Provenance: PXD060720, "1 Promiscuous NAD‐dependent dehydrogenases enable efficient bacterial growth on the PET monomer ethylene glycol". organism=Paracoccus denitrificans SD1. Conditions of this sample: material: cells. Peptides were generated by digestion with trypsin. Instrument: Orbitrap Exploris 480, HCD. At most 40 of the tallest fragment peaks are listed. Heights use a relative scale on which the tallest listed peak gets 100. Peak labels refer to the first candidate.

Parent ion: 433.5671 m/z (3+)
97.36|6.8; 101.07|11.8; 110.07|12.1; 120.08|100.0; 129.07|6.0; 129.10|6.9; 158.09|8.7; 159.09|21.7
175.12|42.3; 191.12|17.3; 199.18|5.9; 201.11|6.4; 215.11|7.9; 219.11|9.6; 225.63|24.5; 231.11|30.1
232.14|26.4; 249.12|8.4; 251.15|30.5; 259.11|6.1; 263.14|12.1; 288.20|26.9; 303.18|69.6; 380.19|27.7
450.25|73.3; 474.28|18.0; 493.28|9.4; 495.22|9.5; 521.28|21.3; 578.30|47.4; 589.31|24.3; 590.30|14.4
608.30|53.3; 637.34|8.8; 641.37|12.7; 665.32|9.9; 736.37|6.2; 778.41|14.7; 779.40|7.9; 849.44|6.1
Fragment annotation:
175.12  y(1) +R
232.14  y(2) +G
303.18  y(3) +A
450.25  y(4) +F
225.63  y(4)(2+)
521.28  y(5) +A
578.30  y(6) +G
251.15  b(2) +LH
380.19  b(3) +E
493.28  b(4) +I
608.30  b(5) +D
778.41  b(7) +IG
849.44  b(8) +A
158.09  y(1)-NH3
215.11  y(2)-NH3
101.07  internal GA-CO
129.07  internal GA
191.12  internal AF-CO
219.11  internal AF
495.22  internal HEID
110.07  imm. H
120.08  imm. F
Likeliest peptide: LHEIDIGAFAGR
Conf.: 0.99
Close rivals: n/a
Matched intensity: 73% | Bond coverage: 10 of 11 | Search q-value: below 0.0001 | From protein: Phosphoglycerate mutase (Pden_1751, A1B2V4) | Species: Paracoccus denitrificans | Precursor neutral mass: 1297.679 Da